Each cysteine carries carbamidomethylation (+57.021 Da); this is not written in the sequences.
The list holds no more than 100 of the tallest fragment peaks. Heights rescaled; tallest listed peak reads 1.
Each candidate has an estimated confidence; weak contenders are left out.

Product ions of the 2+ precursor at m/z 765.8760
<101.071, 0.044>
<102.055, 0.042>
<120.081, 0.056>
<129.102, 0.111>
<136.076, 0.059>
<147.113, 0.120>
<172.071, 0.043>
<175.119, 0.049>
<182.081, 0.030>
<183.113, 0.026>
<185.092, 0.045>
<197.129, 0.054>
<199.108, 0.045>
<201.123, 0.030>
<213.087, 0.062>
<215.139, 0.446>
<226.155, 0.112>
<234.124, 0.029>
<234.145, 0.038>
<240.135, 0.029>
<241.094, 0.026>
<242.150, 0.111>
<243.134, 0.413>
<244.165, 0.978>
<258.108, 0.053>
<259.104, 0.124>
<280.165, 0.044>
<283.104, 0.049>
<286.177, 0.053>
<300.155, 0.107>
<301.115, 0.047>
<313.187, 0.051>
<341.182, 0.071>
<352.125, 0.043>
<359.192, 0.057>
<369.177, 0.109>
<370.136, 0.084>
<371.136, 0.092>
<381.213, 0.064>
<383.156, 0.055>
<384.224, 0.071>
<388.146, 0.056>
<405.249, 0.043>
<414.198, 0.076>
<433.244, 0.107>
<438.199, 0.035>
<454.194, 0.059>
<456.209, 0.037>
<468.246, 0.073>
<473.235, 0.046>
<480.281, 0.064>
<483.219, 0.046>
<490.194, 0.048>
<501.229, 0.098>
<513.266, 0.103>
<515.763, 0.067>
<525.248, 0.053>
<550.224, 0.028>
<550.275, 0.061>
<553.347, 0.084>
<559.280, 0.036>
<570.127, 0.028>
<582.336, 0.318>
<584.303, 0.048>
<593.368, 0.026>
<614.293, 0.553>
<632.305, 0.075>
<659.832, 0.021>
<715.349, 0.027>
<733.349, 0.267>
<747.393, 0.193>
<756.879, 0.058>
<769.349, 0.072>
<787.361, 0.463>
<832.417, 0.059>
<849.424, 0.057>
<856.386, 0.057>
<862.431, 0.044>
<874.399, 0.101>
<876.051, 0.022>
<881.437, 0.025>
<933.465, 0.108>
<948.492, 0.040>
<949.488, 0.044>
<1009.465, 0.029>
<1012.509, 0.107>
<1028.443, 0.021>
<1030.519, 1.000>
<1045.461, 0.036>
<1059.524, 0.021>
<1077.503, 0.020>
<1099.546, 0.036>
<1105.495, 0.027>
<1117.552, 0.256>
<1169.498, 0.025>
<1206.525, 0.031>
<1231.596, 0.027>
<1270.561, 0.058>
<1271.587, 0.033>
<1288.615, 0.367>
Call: LEGNSPTVTW(ox)ADPK
Match confidence: 0.75
Neutral mass: 1529.737 Da
Marked peaks: immonium E 102.055; y1-H2O 129.102; y1 147.113; GN internal 172.071; TV-H2O internal 183.113; SP internal 185.092; PT internal 199.108; TV internal 201.123; DP internal 213.087; a2 215.139; y2-H2O 226.155; GNS-H2O internal 241.094; b2 243.134; y2 244.165; GNS internal 259.104; EGN-H2O internal 283.104; b3 300.155; EGN internal 301.115; y3-H2O 341.182; y3 359.192; EGNS internal 388.146; b4 414.198; a5 473.235; b5-H2O 483.219; TW(ox)AD internal 490.194; b5 501.229; y9++ 515.763; y10-H2O++ 550.275; y10++ 559.280; y5-H2O 614.293; y5 632.305; y6 733.349; y7 832.417; b9-H2O 881.437; y8 933.465; y9-H2O 1012.509; y9 1030.519; y10-H2O 1099.546; y10 1117.552; y11 1231.596; b12-NH3 1270.561; y12-NH3 1271.587; y12 1288.615

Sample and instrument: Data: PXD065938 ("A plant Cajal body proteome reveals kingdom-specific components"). Sample species: Nicotiana benthamiana. Recorded for this sample: material: leaf nuclear fractions and isolated Cajal bodies; extract: fluorescence-activated sorted nuclei and particles, crosslink reversed; method: label-free, Orbitrap Exploris 480, top20 HCD; pooled peak list. The sample was digested using trypsin. The software merged each recognised isotope cluster into one peak at charge 1.